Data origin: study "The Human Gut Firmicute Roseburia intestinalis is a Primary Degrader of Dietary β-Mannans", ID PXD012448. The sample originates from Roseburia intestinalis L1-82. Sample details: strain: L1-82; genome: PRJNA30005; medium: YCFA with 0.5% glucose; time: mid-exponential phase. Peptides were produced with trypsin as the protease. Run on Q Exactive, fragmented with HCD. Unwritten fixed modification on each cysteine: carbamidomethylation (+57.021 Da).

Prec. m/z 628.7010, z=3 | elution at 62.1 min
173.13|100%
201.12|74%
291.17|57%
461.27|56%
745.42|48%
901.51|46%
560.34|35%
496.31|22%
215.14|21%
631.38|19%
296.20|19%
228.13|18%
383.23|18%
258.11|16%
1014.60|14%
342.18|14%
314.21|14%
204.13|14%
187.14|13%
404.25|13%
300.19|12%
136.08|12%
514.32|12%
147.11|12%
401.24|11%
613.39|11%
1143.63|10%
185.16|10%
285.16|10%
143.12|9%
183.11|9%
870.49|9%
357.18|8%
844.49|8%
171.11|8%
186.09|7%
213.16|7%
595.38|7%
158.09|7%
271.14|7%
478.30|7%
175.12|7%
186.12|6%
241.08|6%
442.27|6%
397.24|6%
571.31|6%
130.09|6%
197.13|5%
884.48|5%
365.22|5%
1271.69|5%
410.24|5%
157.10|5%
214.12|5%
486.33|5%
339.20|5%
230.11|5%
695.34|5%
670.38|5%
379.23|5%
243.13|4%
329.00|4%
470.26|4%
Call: SLVTLVQELGVNAVGISGK (confidence 99%)
Mods: none | Chemical formula: C83H146N22O27 | Error: +4.4 ppm | Explained intensity: 92% | Cleavages seen: 17 of 18 | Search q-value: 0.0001 | From protein: Acetylglutamate kinase (argB, C7GEI0) | Protein positions: 111-129 | Stretches of unproven order: S1-L2
Fragment ions:
| m/z | ion |
|---|---|
| 173.13 | a2+ |
| 201.12 | b2+ |
| 291.17 | y3+ |
| 461.27 | y5+ |
| 745.42 | y8+ |
| 901.51 | y10+ |
| 560.34 | y6+ |
| 496.31 | b5-H2O+ |
| 215.14 | internal TL |
| 631.38 | y7+ |
| 296.20 | internal LVT-H2O |
| 228.13 | internal VQ |
| 383.23 | b4-H2O+ |
| 258.11 | internal QE |
| 1014.60 | y11+ |
| 342.18 | internal GVNA |
| 314.21 | internal LVT |
| 204.13 | y2+ |
| 187.14 | internal TL-CO |
| 404.25 | y4+ |
| 300.19 | b3+ |
| 514.32 | b5+ |
| 147.11 | y1+ |
| 401.24 | b4+ |
| 613.39 | b6+ |
| 1143.63 | y12+ |
| 185.16 | internal LV-CO |
| 285.16 | internal VNA |
| 143.12 | internal LG-CO |
| 183.11 | b2-H2O+ |
| 870.49 | b8+ |
| 357.18 | internal VQE |
| 844.49 | y9+ |
| 171.11 | internal LG |
| 186.09 | internal NA |
| 213.16 | internal LV |
| 595.38 | b6-H2O+ |
| 158.09 | internal NA-CO |
| 271.14 | internal GVN |
| 186.12 | y2-H2O+ |
| 442.27 | internal TLVQ |
| 130.09 | y1-NH3+ |
| 197.13 | internal TL-H2O |
| 884.48 | y10-NH3+ |
| 1271.69 | y13+ |
| 157.10 | internal GV |
| 214.12 | internal VN |
| 486.33 | a5+ |
| 230.11 | internal QE-CO |
| 243.13 | internal EL |
| 470.26 | internal LVQE |